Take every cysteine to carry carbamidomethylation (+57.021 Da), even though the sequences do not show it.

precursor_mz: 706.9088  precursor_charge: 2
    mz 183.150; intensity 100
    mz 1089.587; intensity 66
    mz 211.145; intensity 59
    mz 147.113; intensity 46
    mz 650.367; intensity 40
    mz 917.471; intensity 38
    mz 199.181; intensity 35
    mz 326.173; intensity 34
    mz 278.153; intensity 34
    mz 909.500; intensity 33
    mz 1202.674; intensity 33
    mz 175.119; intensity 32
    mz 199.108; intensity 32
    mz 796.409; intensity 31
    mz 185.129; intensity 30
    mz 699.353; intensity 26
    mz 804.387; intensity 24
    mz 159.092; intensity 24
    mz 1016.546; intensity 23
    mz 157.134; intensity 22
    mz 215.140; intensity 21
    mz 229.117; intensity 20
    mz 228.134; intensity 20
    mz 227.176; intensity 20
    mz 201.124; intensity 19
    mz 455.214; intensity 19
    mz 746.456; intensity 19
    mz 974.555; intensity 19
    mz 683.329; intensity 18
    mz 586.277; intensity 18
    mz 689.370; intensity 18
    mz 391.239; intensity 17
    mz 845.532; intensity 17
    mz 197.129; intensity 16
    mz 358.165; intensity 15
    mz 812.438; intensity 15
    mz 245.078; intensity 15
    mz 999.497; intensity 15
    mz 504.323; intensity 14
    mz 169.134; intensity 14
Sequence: IPLDEVELLIMK
ID confidence: secure
Formula: C65H113N13O19S
Theoretical neutral mass: 1411.7996 Da
Mass error: +2.4 ppm
Protein's organism: Bombyx mori
Measured neutral mass: 1411.803 Da
Stretches of unproven order: E5-V6
Fragment annotation: 147.11 -> y1+, 183.15 -> a2+, 199.18 -> int(LL-CO), 201.12 -> int(LD-CO), 211.15 -> b2+, 227.18 -> int(LL), 229.12 -> int(LD), 245.08 -> int(DE), 278.15 -> y2+, 326.17 -> int(PLD), 358.17 -> int(LDE), 391.24 -> y3+, 455.21 -> int(PLDE), 504.32 -> y4+, 650.37 -> y11++, 683.33 -> int(PLDEVE), 746.46 -> y6+, 796.41 -> b7+, 909.50 -> b8+, 974.56 -> y8+, 1089.59 -> y9+, 1202.67 -> y10+

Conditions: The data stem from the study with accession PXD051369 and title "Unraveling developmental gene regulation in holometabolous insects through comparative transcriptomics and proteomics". Species sampled: Bombyx mori. Conditions of this sample: material: whole animal; time: egg, freshly laid (white); stage: egg. The digesting enzyme was trypsin. Precursors were fragmented using HCD; instrument: Orbitrap Exploris 480.